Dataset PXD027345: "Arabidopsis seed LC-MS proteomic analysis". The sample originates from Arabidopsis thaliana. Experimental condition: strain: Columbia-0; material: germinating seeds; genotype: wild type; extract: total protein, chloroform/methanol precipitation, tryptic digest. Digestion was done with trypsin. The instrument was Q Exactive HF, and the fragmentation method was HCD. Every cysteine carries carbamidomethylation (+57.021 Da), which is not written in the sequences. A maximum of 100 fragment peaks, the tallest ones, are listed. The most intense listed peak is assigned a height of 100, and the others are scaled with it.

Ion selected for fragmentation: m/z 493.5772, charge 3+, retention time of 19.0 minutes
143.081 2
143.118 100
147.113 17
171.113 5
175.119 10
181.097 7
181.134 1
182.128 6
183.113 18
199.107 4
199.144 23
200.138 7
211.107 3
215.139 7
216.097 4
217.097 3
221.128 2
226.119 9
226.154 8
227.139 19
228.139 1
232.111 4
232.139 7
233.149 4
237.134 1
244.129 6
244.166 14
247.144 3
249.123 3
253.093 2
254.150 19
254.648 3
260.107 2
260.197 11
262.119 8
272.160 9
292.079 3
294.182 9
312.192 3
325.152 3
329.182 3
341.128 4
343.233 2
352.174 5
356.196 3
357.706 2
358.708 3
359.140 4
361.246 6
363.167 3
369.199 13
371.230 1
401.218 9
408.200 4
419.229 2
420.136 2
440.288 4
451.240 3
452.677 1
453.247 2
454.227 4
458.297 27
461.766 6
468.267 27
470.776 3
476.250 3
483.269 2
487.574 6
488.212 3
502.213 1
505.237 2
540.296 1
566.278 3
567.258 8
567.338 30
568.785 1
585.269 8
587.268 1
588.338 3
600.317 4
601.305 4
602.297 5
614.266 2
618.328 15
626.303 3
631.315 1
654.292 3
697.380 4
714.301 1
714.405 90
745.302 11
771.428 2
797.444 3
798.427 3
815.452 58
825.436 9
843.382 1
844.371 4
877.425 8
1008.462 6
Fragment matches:
mz,ion
147.11,y1 +K
260.20,y2 +L
361.25,y3 +T
458.30,y4 +P
618.33,y5 +C
877.43,y7 +CV
1008.46,y8 +M
568.79,y9 2+ +K
626.30,y10 2+ +D
602.30,b5
343.23,y3-H2O
440.29,y4-H2O
600.32,y5-H2O
601.31,y5-NH3
211.11,b2-NH3
325.15,b3-H2O
453.25,b4-H2O
454.23,b4-NH3
585.27,b5-NH3
745.30,b6-NH3
843.38,b7-H2O
844.37,b7-NH3
502.21,b8-H2O 2+
200.14,a2
487.57,precursor-H2O 3+
Likeliest peptide: QVDKMCVCPTLK (confidence 99%)
Chemical formula: C61H107N17O19S3; Theoretical neutral mass: 1477.7091 Da; Mass error: +0.4 ppm; Backbone bonds with an ion: 9 of 11; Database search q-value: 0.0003; From protein: 2S seed storage protein 5 (SESA5, Q9FH31)